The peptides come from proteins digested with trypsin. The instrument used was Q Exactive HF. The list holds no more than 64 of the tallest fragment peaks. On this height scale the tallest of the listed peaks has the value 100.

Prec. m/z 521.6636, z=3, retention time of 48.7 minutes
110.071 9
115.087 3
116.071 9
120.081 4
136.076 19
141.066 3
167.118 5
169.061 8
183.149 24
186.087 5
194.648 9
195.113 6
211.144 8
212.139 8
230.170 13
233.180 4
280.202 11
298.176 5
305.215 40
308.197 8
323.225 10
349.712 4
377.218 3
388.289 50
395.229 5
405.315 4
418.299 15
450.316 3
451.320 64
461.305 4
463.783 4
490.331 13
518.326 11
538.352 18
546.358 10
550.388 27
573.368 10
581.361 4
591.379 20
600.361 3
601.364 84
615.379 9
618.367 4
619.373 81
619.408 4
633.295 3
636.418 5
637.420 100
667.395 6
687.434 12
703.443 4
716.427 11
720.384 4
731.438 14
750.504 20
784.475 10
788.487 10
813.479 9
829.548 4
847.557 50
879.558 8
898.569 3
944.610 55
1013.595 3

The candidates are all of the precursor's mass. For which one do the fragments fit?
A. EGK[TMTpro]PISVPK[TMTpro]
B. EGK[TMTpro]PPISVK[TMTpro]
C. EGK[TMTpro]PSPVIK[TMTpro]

B.

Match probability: 0.99
Fragment assignments: 451.320 (y1); 550.388 (y2); 637.420 (y3); 750.504 (y4); 847.557 (y5); 944.610 (y6); 619.373 (b3); 716.427 (b4); 813.479 (b5); 463.783 (b6 2+); 1013.595 (b7); 619.408 (y3-H2O); 829.548 (y5-H2O); 169.061 (b2-H2O); 601.364 (b3-H2O); 349.712 (b4-H2O 2+); 591.379 (a3); 167.118 (internal PP-CO); 183.149 (internal PI-CO); 195.113 (internal PP); 211.144 (internal PI); 298.176 (internal PIS); 308.197 (internal PPI); 395.229 (internal PPIS); 490.331 (internal GK[TMTpro]); 305.215 (cleaved tag)